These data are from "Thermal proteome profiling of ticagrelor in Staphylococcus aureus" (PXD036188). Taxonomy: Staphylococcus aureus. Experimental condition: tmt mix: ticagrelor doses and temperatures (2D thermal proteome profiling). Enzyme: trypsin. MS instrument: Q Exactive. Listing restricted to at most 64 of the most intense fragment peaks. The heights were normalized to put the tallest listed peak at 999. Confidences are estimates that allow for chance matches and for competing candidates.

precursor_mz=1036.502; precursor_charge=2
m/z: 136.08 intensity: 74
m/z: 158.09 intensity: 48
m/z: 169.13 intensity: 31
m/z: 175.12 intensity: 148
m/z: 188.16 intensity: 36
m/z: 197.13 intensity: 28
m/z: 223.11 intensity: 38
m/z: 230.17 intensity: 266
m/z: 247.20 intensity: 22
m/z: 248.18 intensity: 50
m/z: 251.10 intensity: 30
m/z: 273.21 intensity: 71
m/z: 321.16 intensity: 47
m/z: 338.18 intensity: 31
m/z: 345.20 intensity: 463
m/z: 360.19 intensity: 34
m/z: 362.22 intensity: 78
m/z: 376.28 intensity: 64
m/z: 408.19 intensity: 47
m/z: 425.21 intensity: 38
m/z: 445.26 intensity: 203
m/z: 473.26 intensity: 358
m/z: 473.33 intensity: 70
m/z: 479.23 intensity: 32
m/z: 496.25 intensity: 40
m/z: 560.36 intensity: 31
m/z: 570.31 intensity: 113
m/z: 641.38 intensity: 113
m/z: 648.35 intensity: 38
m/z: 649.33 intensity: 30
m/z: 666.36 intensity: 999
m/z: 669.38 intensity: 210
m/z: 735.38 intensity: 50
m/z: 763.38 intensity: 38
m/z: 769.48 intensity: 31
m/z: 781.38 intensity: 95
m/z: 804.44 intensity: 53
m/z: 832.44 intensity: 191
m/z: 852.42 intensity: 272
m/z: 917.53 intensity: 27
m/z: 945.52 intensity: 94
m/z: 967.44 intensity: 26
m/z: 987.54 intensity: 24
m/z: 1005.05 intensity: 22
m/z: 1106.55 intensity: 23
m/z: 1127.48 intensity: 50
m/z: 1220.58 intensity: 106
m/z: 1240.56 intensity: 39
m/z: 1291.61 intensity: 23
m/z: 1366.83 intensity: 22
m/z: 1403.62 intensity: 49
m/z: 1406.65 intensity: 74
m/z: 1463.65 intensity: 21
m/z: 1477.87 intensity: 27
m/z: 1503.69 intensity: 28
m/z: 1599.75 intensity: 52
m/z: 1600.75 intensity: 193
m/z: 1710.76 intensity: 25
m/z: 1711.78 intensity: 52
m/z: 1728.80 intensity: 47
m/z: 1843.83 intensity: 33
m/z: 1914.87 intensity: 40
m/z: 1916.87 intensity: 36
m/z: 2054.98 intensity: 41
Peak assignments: 175.12 = y1, 338.18 = y2, 425.21 = y3, 496.25 = y4, 666.36 = y6, 781.38 = y7, 852.42 = y8, 967.44 = y9, 1127.48 = y10, 1240.56 = y11, 1403.62 = y12, 1599.75 = y14, 345.20 = b1, 473.26 = b2, 570.31 = b3, 669.38 = b4, 832.44 = b5, 945.52 = b6, 1220.58 = b8, 1291.61 = b9, 1406.65 = b10, 158.09 = y1-NH3, 321.16 = y2-NH3, 408.19 = y3-NH3, 479.23 = y4-NH3, 648.35 = y6-H2O, 649.33 = y6-NH3, 763.38 = y7-H2O, 445.26 = a2, 641.38 = a4, 804.44 = a5, 917.53 = a6, 169.13 = int(PV-CO), 197.13 = int(PV), 223.11 = int(SY-CO), 251.10 = int(SY), 360.19 = int(PVY), 136.08 = imm(Y), 230.17 = intact tag
Best candidate: (tmt)-DQPVYLC(cam)DAN(deam)GIASYR [confident, 99%]
Chemical formula: C87[13C]4H139N22[15N]O30S
Matched intensity: 80%
Cleavages seen: 14 of 15
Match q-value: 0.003
Residues whose order the peaks leave open: G11-I12